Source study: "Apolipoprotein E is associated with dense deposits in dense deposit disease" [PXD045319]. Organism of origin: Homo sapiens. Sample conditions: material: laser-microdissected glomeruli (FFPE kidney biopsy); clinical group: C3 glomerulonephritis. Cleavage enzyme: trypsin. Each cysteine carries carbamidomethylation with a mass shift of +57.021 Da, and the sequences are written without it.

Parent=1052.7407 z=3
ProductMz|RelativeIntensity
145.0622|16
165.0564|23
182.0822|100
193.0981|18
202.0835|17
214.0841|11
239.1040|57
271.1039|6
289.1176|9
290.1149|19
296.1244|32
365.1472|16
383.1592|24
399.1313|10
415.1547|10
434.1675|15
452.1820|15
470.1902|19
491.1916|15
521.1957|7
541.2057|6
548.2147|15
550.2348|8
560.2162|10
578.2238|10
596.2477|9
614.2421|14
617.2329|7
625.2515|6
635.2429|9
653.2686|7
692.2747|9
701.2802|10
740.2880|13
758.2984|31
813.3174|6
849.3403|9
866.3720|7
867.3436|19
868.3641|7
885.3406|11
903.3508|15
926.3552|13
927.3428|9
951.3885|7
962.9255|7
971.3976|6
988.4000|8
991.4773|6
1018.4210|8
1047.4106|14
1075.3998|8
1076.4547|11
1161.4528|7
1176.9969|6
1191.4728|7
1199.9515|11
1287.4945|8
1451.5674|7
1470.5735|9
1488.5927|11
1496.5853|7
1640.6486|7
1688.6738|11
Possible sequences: {"GSYGSGGSSYGSGGGSYGSGGGGGGHGSYGSGSSSGGY": "highly likely, 90%"}
Modifications: none; Chemical formula: C127H174N40O56; Precursor error: +0.2 ppm; Share of listed intensity explained: 63%; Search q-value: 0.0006; Taxon: Homo sapiens; Observed mass: 3155.200 Da; Order not fixed by the main ion series: G1-S2, Y3-G4, G6-S8, G11-S12, G15-S16, G18-Y29, G32-S33
Interpreted peaks:
- b2, 145.0622
- y1, 182.0822
- int. GSG, 202.0835
- y2, 239.1040
- int. SGGS, 289.1176
- b3-H2O, 290.1149
- y3, 296.1244
- b4, 365.1472
- y4, 383.1592
- b5-H2O, 434.1675
- b5, 452.1820
- y5, 470.1902
- b6-H2O, 491.1916
- b7-H2O, 548.2147
- y7, 614.2421
- b8-H2O, 635.2429
- b8, 653.2686
- y8, 701.2802
- b9, 740.2880
- y9, 758.2984
- b10-H2O, 885.3406
- b10, 903.3508
- y22^2+, 926.3552
- b12, 1047.4106
- b14, 1161.4528
- b29^2+, 1199.9515
- b16-H2O, 1287.4945
- y21, 1688.6738